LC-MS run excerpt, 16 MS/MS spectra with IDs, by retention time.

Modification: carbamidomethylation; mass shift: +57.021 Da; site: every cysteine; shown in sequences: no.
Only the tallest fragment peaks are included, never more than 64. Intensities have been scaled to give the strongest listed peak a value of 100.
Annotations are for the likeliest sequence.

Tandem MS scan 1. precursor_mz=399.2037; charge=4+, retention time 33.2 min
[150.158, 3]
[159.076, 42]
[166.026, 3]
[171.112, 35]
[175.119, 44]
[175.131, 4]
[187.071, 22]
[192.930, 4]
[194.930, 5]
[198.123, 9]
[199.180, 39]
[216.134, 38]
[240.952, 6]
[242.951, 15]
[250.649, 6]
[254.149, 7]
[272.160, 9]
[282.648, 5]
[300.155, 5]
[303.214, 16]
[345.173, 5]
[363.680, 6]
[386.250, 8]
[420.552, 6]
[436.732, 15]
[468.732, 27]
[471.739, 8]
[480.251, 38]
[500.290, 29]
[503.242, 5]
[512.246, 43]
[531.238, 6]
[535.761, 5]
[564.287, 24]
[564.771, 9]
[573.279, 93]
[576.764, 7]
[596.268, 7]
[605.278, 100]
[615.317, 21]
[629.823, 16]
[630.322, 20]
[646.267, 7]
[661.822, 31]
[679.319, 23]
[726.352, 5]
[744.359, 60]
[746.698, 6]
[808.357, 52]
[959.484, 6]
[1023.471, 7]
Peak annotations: b2 = 159.076, internal GL = 171.112, y1 = 175.119, internal GE = 187.071, internal SK-H2O = 198.123, internal SK = 216.134, y4-CH4SO(2+) = 250.649, b3-H2O = 254.149, b3 = 272.160, y4(2+) = 282.648, internal IGE = 300.155, y2 = 303.214, internal ESK = 345.173, y3-CH4SO = 386.250, y7-CH4SO(2+) = 436.732, y7(2+) = 468.732, y8-CH4SO(2+) = 480.251, y4-CH4SO = 500.290, y8-H2O(2+) = 503.242, y8(2+) = 512.246, y4 = 564.287, y10-CH4SO(2+) = 573.279, y9(2+) = 576.764, y10-H2O(2+) = 596.268, y10(2+) = 605.278, y5-CH4SO = 615.317, y11-CH4SO(2+) = 629.823, y11-CH4SO(2+) iso1 = 630.322, y11(2+) = 661.822, y5 = 679.319, y6-CH4SO = 744.359, y6 = 808.357, y8-CH4SO = 959.484, y8 = 1023.471
Leading candidate: TGLIGESKEDNM[Oxidation]KR
Match confidence: 99%
Close rivals: nothing close
Bond coverage: 11 of 13
Observed mass: 1592.786 Da

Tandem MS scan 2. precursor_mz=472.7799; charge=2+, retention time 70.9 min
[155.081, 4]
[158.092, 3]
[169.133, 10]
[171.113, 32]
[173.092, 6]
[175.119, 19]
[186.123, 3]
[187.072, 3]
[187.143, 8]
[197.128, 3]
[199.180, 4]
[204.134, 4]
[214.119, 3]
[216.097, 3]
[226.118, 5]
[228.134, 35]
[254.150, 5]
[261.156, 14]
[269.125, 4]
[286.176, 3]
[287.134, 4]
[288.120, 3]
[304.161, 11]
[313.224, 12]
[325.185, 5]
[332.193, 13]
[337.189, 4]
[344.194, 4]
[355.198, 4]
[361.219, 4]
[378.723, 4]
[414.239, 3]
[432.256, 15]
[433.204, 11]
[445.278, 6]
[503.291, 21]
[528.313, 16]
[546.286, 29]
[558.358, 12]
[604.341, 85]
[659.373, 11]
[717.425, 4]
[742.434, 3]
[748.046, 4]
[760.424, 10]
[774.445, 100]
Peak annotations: internal TA-H2O = 155.081, y1-NH3 = 158.092, b2 = 171.113, internal TA = 173.092, y1 = 175.119, b3 = 228.134, internal ITA = 286.176, y3-NH3 = 344.194, y3 = 361.219, y8-H2O(2+) = 378.723, y4 = 432.256, y5 = 503.291, y6 = 604.341, y7 = 717.425, y8 = 774.445
Leading candidate: AVGITAASVR
Match confidence: 99%
Close rivals: nothing close
Bond coverage: 7 of 9
Observed mass: 943.545 Da

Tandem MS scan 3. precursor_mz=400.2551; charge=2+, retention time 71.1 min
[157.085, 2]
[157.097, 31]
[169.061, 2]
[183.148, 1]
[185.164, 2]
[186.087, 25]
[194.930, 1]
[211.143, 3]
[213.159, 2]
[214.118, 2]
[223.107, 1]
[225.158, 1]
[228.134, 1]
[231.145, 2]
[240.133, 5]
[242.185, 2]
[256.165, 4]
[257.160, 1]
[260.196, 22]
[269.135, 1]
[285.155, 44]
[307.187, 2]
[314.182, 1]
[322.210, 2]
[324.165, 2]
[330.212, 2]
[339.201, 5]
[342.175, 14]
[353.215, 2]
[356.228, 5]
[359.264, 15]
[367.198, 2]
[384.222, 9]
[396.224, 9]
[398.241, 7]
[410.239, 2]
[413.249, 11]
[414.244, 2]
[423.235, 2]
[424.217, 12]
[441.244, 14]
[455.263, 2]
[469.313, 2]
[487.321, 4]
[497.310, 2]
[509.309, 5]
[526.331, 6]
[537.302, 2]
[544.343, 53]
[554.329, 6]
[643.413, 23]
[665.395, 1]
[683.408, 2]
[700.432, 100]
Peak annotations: b2 = 157.097, internal VI-CO = 185.164, internal GQ = 186.087, internal VI = 213.159, internal GVG = 214.118, internal QV = 228.134, y2-H2O = 242.185, b3 = 256.165, y2 = 260.196, internal VGQ = 285.155, y6(2+) = 322.210, internal GVGQ = 342.175, y3 = 359.264, internal VGQV = 384.222, internal GQVI = 398.241, a5 = 413.249, b5-H2O = 423.235, b5-NH3 = 424.217, b5 = 441.244, y4-H2O = 469.313, y4 = 487.321, y5 = 544.343, y6 = 643.413, y7-NH3 = 683.408, y7 = 700.432
Leading candidate: VGVGQVIK
Match confidence: 99%
Close rivals: nothing close
Bond coverage: 6 of 7
Observed mass: 798.496 Da

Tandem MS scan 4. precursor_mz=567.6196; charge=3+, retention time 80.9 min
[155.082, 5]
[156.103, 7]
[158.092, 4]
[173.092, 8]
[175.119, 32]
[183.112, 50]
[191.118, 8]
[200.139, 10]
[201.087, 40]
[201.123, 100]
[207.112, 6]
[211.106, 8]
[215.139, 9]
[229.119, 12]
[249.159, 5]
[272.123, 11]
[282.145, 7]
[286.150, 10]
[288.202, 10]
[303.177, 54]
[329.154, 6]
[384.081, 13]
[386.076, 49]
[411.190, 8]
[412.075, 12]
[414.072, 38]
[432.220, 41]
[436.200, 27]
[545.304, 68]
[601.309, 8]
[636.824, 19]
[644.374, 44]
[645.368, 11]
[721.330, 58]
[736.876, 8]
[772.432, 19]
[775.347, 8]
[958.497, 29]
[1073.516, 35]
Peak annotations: y1-NH3 = 158.092, internal AE-CO = 173.092, y1 = 175.119, internal AK = 200.139, internal AE = 201.087, a2 = 201.123, b2-H2O = 211.106, b2 = 229.119, internal AEA = 272.123, b3-H2O = 282.145, y2-NH3 = 286.150, y2 = 303.177, b4-H2O = 411.190, y3 = 432.220, y4 = 545.304, y10(2+) = 601.309, y11(2+) = 636.824, y5 = 644.374, y13(2+) = 736.876, y6 = 772.432, y8 = 958.497, y9 = 1073.516
Leading candidate: EVAEAKDGEQVLEQR
Match confidence: 99%
Close rivals: nothing close
Bond coverage: 11 of 14
Observed mass: 1699.837 Da

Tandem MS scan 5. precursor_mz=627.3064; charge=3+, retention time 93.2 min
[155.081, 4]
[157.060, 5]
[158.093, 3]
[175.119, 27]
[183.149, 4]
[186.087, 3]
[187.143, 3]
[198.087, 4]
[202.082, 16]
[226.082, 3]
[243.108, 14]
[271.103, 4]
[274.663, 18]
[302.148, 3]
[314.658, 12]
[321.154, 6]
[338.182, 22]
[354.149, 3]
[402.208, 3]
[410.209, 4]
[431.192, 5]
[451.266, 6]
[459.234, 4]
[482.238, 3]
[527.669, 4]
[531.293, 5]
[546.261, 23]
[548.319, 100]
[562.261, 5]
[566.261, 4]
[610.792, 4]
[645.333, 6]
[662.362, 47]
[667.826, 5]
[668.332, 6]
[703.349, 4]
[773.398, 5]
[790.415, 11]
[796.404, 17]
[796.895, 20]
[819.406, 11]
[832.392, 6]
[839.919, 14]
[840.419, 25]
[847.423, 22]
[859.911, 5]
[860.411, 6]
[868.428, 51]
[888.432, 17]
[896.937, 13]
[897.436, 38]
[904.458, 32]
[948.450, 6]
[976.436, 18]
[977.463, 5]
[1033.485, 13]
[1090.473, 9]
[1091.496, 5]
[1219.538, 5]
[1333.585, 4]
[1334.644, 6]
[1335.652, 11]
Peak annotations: internal PG = 155.081, y1-NH3 = 158.093, y1 = 175.119, internal GQ = 186.087, b3 = 202.082, internal QN = 243.108, b4-H2O = 271.103, y4(2+) = 274.663, internal PGF = 302.148, y2-NH3 = 321.154, y2 = 338.182, internal GSTR = 402.208, internal PGFE = 431.192, y3 = 451.266, y4-NH3 = 531.293, b6 = 546.261, y4 = 548.319, y11-NH3(2+) = 610.792, y5-NH3 = 645.333, y5 = 662.362, y12(2+) = 667.826, y12(2+) iso1 = 668.332, y6-NH3 = 773.398, y6 = 790.415, y14(2+) = 796.404, y15(2+) = 839.919, y15(2+) iso1 = 840.419, y16-NH3(2+) = 859.911, y16-NH3(2+) iso1 = 860.411, y16(2+) = 868.428, y17-NH3(2+) = 888.432, y17(2+) = 896.937, y8 = 904.458, a10 = 948.450, b10 = 976.436, y12 = 1334.644
Leading candidate: SGGSTRPGFEGGQNPLYR
Match confidence: 99%
Close rivals: nothing close
Bond coverage: 12 of 17
Observed mass: 1878.897 Da

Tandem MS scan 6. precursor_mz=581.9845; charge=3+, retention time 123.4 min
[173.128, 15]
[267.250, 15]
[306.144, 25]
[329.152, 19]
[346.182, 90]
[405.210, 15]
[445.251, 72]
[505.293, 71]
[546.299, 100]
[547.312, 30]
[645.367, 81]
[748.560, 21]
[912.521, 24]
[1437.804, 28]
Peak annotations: b3 = 306.144, y4-NH3 = 329.152, y4 = 346.182, b4 = 405.210, y5 = 445.251, y11(2+) = 505.293, y6 = 546.299, y7 = 645.367, y10 = 912.521
Leading candidate: TGFVQTTPPAVVTVGGGR
Match confidence: 90%
Close rivals: nothing close
Bond coverage: 8 of 17
Observed mass: 1742.932 Da

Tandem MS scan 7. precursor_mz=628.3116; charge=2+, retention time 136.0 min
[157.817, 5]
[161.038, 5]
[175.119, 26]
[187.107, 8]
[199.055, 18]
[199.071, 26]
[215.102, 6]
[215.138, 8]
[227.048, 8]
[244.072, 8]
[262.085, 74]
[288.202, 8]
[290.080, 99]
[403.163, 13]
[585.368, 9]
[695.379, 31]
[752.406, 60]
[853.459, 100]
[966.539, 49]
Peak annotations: y1 = 175.119, internal IT = 215.138, a2 = 262.085, y2 = 288.202, b2 = 290.080, b3 = 403.163, y5 = 695.379, y6 = 752.406, y7 = 853.459, y8 = 966.539
Leading candidate: CEITGPYFIR
Match confidence: 99%
Close rivals: nothing close
Bond coverage: 6 of 9
Observed mass: 1254.609 Da

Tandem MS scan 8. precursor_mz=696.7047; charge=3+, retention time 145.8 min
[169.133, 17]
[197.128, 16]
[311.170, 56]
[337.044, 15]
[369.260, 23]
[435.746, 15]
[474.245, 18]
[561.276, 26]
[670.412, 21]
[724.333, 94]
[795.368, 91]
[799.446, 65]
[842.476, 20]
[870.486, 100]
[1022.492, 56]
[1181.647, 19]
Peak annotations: internal VP-CO = 169.133, internal VP = 197.128, internal PVN = 311.170, b3 = 369.260, b8(2+) = 435.746, y4 = 474.245, y5 = 561.276, b6 = 670.412, y6 = 724.333, y7 = 795.368, b7 = 799.446, b8 = 870.486, y9 = 1022.492
Leading candidate: RLVPGFEAPVNLAYSQGNR
Match confidence: 99%
Close rivals: nothing close
Bond coverage: 9 of 18
Observed mass: 2087.092 Da

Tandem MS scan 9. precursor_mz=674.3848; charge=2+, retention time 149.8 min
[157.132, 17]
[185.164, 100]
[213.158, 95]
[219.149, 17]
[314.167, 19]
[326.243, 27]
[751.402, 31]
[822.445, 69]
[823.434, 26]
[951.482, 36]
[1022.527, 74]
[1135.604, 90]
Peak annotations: a2 = 185.164, b2 = 213.158, internal LAE = 314.167, b3 = 326.243, y6 = 751.402, y7 = 822.445, y8 = 951.482, y9 = 1022.527, y10 = 1135.604
Leading candidate: LVLAEAYSNVIR
Match confidence: 90%
Close rivals: nothing close
Bond coverage: 5 of 11
Observed mass: 1346.755 Da

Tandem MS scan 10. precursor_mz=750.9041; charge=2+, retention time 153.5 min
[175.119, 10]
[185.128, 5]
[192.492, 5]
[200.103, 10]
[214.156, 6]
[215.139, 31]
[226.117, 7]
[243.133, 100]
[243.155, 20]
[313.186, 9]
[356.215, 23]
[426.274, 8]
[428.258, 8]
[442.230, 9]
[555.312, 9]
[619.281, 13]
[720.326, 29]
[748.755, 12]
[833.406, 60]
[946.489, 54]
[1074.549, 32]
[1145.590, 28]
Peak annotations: y1 = 175.119, internal IA = 185.128, internal AQ = 200.103, a2 = 215.139, b2 = 243.133, internal IAQ = 313.186, b3 = 356.215, internal EIAQ = 442.230, b5 = 555.312, y5 = 619.281, y6 = 720.326, y7 = 833.406, y8 = 946.489, y9 = 1074.549, y10 = 1145.590
Leading candidate: LEIAQILTNNSER
Match confidence: 99%
Close rivals: nothing close
Bond coverage: 8 of 12
Observed mass: 1499.794 Da

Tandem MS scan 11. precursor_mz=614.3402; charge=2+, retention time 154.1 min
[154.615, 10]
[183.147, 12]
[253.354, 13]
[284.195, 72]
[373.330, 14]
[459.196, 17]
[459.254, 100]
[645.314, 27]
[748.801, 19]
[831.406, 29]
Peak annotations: b3 = 284.195, y5 = 459.254, y7 = 645.314, y8 = 831.406
Leading candidate: GILLWGEPGTGK
Match confidence: 90%
Close rivals: nothing close
Bond coverage: 4 of 11
Observed mass: 1226.666 Da

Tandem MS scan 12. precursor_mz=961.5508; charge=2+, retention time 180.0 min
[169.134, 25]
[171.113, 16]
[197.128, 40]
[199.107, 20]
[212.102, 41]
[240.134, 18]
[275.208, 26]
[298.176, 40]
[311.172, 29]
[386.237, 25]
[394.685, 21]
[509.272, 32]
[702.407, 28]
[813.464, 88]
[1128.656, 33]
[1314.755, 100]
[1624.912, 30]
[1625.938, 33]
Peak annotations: a2 = 169.134, internal VA = 171.113, b2 = 197.128, internal PT = 199.107, internal PN = 212.102, y2 = 275.208, b3 = 298.176, internal PNV = 311.172, y3-H2O = 386.237, b5 = 509.272, y6 = 702.407, y10 = 1128.656, y12 = 1314.755, y15 = 1624.912
Leading candidate: VPTPNVSVVDLVAQVEKK
Match confidence: 90%
Close rivals: nothing close
Bond coverage: 7 of 17
Observed mass: 1921.087 Da

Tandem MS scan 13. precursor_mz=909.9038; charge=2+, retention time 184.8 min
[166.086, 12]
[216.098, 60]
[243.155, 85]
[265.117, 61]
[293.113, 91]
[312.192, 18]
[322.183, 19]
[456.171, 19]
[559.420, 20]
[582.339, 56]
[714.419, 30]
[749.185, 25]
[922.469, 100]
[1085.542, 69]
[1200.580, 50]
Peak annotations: a2 = 265.117, b2 = 293.113, y2 = 322.183, b3 = 456.171, y4 = 582.339, y7 = 922.469, y8 = 1085.542, y9 = 1200.580
Leading candidate: YEYYDYPQDFIFR
Match confidence: 99%
Close rivals: nothing close
Bond coverage: 7 of 12
Observed mass: 1817.793 Da

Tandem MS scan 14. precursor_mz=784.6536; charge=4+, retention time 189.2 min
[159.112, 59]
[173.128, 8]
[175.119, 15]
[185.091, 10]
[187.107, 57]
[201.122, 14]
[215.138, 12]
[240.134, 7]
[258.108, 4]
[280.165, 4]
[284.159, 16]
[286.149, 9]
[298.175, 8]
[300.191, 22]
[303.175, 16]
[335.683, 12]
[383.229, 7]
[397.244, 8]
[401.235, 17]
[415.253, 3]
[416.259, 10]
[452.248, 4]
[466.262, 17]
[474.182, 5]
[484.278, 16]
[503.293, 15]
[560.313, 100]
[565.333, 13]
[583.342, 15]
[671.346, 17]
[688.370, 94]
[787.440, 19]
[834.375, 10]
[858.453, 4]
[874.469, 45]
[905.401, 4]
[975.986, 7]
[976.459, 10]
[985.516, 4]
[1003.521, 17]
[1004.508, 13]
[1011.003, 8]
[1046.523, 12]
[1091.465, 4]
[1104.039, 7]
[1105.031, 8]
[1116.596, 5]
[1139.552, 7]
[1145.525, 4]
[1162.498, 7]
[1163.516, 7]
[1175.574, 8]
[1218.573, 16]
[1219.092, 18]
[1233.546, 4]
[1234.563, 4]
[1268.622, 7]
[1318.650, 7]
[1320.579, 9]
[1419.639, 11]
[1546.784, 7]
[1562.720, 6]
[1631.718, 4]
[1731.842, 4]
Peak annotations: a2 = 159.112, internal LS-CO = 173.128, y1 = 175.119, internal PS = 185.091, b2 = 187.107, internal LS = 201.122, y2-NH3 = 286.149, b3 = 300.191, y2 = 303.175, y6-H2O(2+) = 335.683, internal VLST = 401.235, y3 = 416.259, y4 = 503.293, y5 = 560.313, y6-NH3 = 671.346, y6 = 688.370, y7 = 787.440, y8 = 874.469, y9 = 1003.521, y10 = 1116.596, y12 = 1318.650
Leading candidate: SVLSTTVASADLAGRFPSGSDLESVQGSLQR
Match confidence: 90%
Close rivals: nothing close
Bond coverage: 13 of 30
Observed mass: 3134.585 Da

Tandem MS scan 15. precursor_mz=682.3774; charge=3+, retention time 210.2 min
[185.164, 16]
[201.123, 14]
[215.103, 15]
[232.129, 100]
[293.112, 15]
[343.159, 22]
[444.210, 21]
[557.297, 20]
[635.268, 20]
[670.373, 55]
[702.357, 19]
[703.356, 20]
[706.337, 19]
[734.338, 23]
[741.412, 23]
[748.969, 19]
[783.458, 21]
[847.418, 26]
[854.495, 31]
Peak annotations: y2-NH3 = 215.103, y2 = 232.129, internal EY = 293.112, b4 = 343.159, internal AEKD = 444.210, b6 = 635.268, b13(2+) = 702.357, a7 = 706.337, b7 = 734.338, b8 = 847.418
Leading candidate: LGGDEYVLLAEKDILAIVN
Match confidence: 90%
Close rivals: nothing close
Bond coverage: 6 of 18
Observed mass: 2044.110 Da

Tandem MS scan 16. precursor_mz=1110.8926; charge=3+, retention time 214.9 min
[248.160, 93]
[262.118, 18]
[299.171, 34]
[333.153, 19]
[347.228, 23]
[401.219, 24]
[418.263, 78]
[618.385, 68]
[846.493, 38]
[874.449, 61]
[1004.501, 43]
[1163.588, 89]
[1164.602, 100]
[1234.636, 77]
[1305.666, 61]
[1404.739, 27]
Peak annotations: y2 = 248.160, internal NF = 262.118, b3 = 299.171, internal NFA = 333.153, y3 = 347.228, y4 = 418.263, y6 = 618.385, y8 = 846.493, b9 = 874.449, y11 = 1163.588, y12 = 1234.636, y13 = 1305.666, y14 = 1404.739
Leading candidate: ALNFAATNAFQAAQTFSTAVAAGMELDSIAVTK
Match confidence: 90%
Close rivals: nothing close
Bond coverage: 11 of 32
Observed mass: 3329.656 Da

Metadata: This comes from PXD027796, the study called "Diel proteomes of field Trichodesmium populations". Protein cleavage by trypsin. Mass spectrometer: Q Exactive HF.